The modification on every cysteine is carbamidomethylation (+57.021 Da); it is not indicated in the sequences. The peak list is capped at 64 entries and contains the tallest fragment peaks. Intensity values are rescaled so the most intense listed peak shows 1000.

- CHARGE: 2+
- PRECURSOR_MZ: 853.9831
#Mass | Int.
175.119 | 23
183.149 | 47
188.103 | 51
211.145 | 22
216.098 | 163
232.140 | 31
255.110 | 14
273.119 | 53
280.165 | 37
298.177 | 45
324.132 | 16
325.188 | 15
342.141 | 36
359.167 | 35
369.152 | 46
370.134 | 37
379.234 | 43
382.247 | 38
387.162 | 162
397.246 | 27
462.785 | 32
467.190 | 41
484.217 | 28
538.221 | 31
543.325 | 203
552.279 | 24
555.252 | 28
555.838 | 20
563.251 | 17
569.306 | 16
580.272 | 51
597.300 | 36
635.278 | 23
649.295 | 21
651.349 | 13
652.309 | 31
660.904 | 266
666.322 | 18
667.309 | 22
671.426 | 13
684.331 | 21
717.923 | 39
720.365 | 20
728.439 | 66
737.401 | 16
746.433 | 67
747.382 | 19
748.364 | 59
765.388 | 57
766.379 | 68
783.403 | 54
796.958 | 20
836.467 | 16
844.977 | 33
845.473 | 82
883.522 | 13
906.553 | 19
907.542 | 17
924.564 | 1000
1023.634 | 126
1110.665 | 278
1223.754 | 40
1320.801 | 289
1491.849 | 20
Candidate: NTGNPISVPVGKPTLGR
Est. probability: 0.99
Modified residues: none | Calculated monoisotopic mass: 1705.9475 Da | Share of listed intensity explained: 90% | Protein: ATP synthase subunit beta 1 (atpD1, Q2STE9) | Protein positions: 74-90 | Species: Burkholderia thailandensis | Residues the ladder does not order: P9-V10, P13-L15
Labelled peaks: y1 = 175.119 | y2 = 232.140 | y5 = 543.325 | y6 = 671.426 | y7 = 728.439 | y9 = 924.564 | y9^2 = 462.785 | y10 = 1023.634 | y11 = 1110.665 | y11^2 = 555.838 | y12 = 1223.754 | y13 = 1320.801 | y13^2 = 660.904 | y14^2 = 717.923 | y15 = 1491.849 | y15^2 = 746.433 | y16^2 = 796.958 | b2 = 216.098 | b3 = 273.119 | b4 = 387.162 | b5 = 484.217 | b6 = 597.300 | b7 = 684.331 | b8 = 783.403 | y9-H2O = 906.553 | y9-NH3 = 907.542 | b3-H2O = 255.110 | b4-H2O = 369.152 | b4-NH3 = 370.134 | b5-NH3 = 467.190 | b6-NH3 = 580.272 | b7-H2O = 666.322 | b7-NH3 = 667.309 | b8-H2O = 765.388 | b8-NH3 = 766.379 | a2 = 188.103 | a4 = 359.167 | a6 = 569.306 | p-H2O^2 = 844.977 | p-NH3^2 = 845.473 | int PI-CO = 183.149 | int PI = 211.145 | int PIS-H2O = 280.165 | int PIS = 298.177 | int NPI = 325.188 | int PVGK = 382.247 | int PISV = 397.246

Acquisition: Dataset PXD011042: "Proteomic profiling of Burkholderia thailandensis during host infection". The study covers Homo sapiens and Burkholderia thailandensis. Recorded for this sample: extract: total lysate (input); fraction: gel band 10. The peptides result from digestion with trypsin. Spectra were acquired on Q Exactive.